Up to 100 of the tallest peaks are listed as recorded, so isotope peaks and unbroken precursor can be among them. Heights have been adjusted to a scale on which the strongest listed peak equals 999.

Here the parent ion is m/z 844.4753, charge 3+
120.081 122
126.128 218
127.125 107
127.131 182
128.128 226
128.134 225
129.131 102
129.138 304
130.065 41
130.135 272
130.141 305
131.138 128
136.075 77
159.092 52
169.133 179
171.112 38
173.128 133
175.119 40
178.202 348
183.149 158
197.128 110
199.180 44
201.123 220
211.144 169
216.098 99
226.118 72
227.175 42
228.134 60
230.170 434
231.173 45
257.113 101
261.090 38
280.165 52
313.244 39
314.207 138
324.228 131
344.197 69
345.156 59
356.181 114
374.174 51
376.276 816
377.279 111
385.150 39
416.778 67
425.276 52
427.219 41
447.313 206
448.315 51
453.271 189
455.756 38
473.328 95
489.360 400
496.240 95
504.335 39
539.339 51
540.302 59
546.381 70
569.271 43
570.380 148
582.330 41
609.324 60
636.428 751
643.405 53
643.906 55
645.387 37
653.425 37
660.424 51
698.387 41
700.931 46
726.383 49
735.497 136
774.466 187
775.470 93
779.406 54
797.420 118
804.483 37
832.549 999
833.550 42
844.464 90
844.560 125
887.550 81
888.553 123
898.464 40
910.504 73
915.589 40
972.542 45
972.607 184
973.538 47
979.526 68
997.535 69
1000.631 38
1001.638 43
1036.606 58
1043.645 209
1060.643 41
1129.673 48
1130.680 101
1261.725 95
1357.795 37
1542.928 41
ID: VTPLLESWALSQVAGM[Oxidation]PVFLK[TMT6plex]
Certainty: probable, 95%
Elemental formula: C116[13C]4H192N25[15N]O31S
Calculated monoisotopic mass: 2530.4072 Da
Precursor mass error: -1.2 ppm
Explained intensity: 62%
From protein: Serine dehydratase-like (Sdsl, Q8R238)
Protein positions: 17-37
Protein's organism: Mus musculus
What each peak is: y5+ (832.549), y1+ (376.276), y3+ (636.428), whole tag (230.170), y2+ (489.360), reporter ion (130.141), reporter ion (129.138), reporter ion (130.135), reporter ion (128.128), reporter ion (128.134), b2+ (201.123), reporter ion (126.128), y8-CH4SO+ (1043.645), internal PLLE (453.271), y7-CH4SO+ (972.607), reporter ion (127.131), y4+ (735.497), a2+ (173.128), internal PLL (324.228), reporter ion (131.138), imm. F (120.081), y1+ 13C (377.279), reporter ion (127.125), reporter ion (129.131), b9+ (997.535), internal PVF (344.197), b9-H2O+ (979.526), y5++ (416.778), internal VAG (228.134), internal PLLES (540.302), internal SWA (345.156), y7+ (1036.606), internal TPLL (425.276), imm. W (159.092), b3-H2O+ (280.165), internal PLLESW (726.383), whole tag 13C (231.173), y5+ 13C (833.550), y6-CH4SO+ (915.589), y11-CH4SO+ (1357.795)

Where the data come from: Taxonomy: Mus musculus. Study of how liver-specific loss of the biotin ligase Hlcs, which removes all biotin-dependent carboxylation, changes the liver proteome. Livers of 24 h fasted Hlcs floxed mice injected with eGFP (control) or iCre virus were pooled in one TMT 10-plex set and fractionated into 24 fractions. Conditions of this sample: run type: fraction series; material: liver; genotype: Hlcs floxed; time: 24 h fasted; tmt mix: eGFP-injected control and iCre-injected Hlcs liver knockout; fraction: 12. Digestion enzyme: trypsin. Mass spectrometer Orbitrap Fusion Lumos, fragmentation HCD.